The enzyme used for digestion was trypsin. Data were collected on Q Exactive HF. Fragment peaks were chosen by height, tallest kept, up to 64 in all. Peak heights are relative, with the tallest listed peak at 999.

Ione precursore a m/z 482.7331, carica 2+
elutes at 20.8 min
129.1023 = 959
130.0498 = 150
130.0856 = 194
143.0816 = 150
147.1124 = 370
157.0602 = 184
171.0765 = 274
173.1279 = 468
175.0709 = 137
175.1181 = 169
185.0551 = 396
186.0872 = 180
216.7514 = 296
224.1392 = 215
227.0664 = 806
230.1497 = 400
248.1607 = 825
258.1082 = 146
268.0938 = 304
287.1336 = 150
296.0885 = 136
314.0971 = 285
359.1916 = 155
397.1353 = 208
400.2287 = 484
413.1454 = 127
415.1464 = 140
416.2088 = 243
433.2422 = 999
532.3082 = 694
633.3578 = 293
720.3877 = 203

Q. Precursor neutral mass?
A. 963.452 Da, found by subtracting 1.00728 from the m/z and multiplying the difference by 2.

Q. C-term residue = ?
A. Lysine (K)

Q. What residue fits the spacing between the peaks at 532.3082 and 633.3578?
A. The match is threonine (T): gap 101.0496, residue mass 101.0477.

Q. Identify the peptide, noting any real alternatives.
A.
* [+42.0106]-SDSTVGQTK (confidence 0.99)

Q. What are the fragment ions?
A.
y1-H2O+ 129.10
b1+ 130.05
y1-NH3+ 130.09
y1+ 147.11
internal GQ 186.09
b2-H2O+ 227.07
y2-H2O+ 230.15
y2+ 248.16
internal GQT 287.13
b3-H2O+ 314.10
y3-NH3+ 359.19
b4-H2O+ 415.15
y4-NH3+ 416.21
y4+ 433.24
y5+ 532.31
y6+ 633.36
y7+ 720.39

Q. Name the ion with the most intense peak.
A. The ion y4+ gives the peak at m/z 433.2422; it corresponds to the last 4 residues (GQTK), charge 1+.

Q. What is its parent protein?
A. 60S ribosomal protein eL6 (An08g03430, A0A254TNR8, Aspergillus niger), residues 2 to 10 (shared; other genes: 5).

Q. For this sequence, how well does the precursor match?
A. The theoretical m/z is 482.7327, which gives an error of +0.8 ppm.